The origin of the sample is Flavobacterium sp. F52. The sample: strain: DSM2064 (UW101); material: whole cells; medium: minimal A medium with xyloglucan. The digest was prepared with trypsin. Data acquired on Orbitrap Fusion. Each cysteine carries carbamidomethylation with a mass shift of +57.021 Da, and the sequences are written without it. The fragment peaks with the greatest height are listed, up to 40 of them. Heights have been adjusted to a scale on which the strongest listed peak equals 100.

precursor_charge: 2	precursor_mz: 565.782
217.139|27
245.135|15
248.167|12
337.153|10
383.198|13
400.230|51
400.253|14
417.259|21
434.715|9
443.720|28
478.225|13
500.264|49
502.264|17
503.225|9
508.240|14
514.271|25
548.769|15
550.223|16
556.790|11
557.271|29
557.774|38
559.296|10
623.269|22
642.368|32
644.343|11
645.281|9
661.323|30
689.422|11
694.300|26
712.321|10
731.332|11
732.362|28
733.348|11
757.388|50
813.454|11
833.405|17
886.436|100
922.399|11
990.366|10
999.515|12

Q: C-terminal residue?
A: Arginine, written R.

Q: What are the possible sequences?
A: MIEDKNPQR
Confidence: 0.99

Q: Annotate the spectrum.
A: 217.14 is a2 | 245.14 is b2 | 383.20 is y3-17 | 400.23 is y3 | 434.72 is y7-18^2 | 443.72 is y7^2 | 500.26 is y8^2 | 514.27 is y4 | 556.79 is precursor-18^2 | 557.27 is precursor-17^2 | 557.77 is precursor-17^2+i | 642.37 is y5 | 731.33 is b6 | 757.39 is y6 | 886.44 is y7 | 999.52 is y8

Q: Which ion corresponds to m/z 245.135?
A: The ion observed at m/z 245.135 is b2. It represents the first 2 residues (MI), charge 1+.

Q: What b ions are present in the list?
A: b2 and b6.

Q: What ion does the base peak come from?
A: The peak at m/z 886.436 comes from y7, that is, the last 7 residues (EDKNPQR), charge 1+.